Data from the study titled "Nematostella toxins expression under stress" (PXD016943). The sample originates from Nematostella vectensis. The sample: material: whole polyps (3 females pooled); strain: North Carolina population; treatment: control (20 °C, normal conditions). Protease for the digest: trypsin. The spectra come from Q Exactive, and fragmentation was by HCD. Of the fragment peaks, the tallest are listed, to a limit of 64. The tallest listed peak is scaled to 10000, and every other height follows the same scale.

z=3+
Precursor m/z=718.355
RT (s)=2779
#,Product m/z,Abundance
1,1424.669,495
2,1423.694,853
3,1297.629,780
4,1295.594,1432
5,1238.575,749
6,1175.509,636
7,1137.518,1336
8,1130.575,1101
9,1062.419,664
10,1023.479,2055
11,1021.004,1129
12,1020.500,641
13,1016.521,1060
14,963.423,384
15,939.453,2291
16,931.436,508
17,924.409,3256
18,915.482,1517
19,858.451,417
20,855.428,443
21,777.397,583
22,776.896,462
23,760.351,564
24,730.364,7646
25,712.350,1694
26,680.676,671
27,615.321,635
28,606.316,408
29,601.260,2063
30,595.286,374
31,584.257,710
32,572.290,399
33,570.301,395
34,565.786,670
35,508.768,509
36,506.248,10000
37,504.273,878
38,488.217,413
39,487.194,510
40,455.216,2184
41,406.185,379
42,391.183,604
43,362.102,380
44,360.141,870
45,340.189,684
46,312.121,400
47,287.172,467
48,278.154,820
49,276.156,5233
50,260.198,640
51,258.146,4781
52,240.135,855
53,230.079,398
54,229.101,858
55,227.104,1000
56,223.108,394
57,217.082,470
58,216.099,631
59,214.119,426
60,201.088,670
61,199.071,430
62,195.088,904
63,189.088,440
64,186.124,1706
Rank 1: [+42.0106]-ASEDRPPEVNTGKPELDEK
Estimated confidence: confident, 99%
Modifications: acetylation on the N-terminus; Calculated mass: 2152.0284 Da; Backbone bonds with an ion: 12 of 18; Order not shown by the fragments: E3-R5, P6-E8, P14-E15, E18-K19
Explained peaks: 276.156 is y2; 391.183 is y3; 504.273 is y4; 730.364 is y6; 858.451 is y7; 915.482 is y8; 1016.521 is y9; 508.768 is y9^2; 1130.575 is y10; 565.786 is y10^2; 615.321 is y11^2; 776.896 is y14^2; 1020.500 is y18^2; 201.088 is b2; 601.260 is b5; 924.409 is b8; 1023.479 is b9; 1137.518 is b10; 1238.575 is b11; 1295.594 is b12; 1423.694 is b13; 712.350 is b13^2; 939.453 is b17^2; 258.146 is y2-H2O; 606.316 is y11-H2O^2; 312.121 is b3-H2O; 186.124 is int. GK; 189.088 is int. SE-CO; 199.071 is int. SE-H2O; 214.119 is int. VN; 216.099 is int. NT; 217.082 is int. SE; 227.104 is int. PE; 287.172 is int. TGK; 340.189 is int. PEL; 455.216 is int. PELD; 584.257 is int. PELDE; 777.397 is y14^2 M+1; 1021.004 is y18^2 M+1